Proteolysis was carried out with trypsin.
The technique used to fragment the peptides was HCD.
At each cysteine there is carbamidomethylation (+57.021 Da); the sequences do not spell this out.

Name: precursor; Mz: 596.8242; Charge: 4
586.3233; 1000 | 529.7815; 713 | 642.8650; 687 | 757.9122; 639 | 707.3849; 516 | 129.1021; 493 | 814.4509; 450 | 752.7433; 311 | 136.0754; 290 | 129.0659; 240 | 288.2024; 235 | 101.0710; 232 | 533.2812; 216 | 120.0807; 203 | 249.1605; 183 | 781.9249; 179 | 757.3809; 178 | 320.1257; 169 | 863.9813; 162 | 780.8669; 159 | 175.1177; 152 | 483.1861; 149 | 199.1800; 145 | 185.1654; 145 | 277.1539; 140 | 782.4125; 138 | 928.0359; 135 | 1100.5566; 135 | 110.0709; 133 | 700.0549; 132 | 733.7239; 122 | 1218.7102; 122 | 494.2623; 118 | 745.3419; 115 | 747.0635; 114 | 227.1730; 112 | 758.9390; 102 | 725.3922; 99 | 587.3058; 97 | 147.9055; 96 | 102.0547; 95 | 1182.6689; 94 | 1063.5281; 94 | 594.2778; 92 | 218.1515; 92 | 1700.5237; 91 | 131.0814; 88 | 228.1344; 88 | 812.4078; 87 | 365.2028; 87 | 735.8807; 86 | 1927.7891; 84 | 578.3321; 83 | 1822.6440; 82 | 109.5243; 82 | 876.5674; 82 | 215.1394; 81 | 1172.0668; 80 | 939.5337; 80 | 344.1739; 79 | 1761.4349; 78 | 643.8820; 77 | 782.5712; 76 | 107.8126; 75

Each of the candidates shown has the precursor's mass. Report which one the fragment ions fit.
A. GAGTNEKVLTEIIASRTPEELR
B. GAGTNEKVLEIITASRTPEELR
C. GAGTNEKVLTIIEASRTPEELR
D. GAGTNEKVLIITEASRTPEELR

It is A, GAGTNEKVLTEIIASRTPEELR. Ion types: b and y; matched: 16 for A, 13 for B, 14 for C and 13 for D.

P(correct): 99%
Fragment ions: [(586.3233, "y(10)++"), (529.7815, "y(9)++"), (642.8650, "y(11)++"), (757.9122, "y(13)++"), (707.3849, "y(12)++"), (814.4509, "y(14)++"), (752.7433, "y(20)+++"), (129.0659, "b(2)"), (288.2024, "y(2)"), (101.0710, "a(2)"), (757.3809, "b(8)"), (863.9813, "y(15)++"), (175.1177, "y(1)"), (199.1800, "int(II-CO)"), (928.0359, "y(16)++"), (1100.5566, "b(11)"), (700.0549, "y(18)+++"), (494.2623, "y(8)++"), (227.1730, "int(II)"), (102.0547, "immonium E"), (215.1394, "int(LT)")]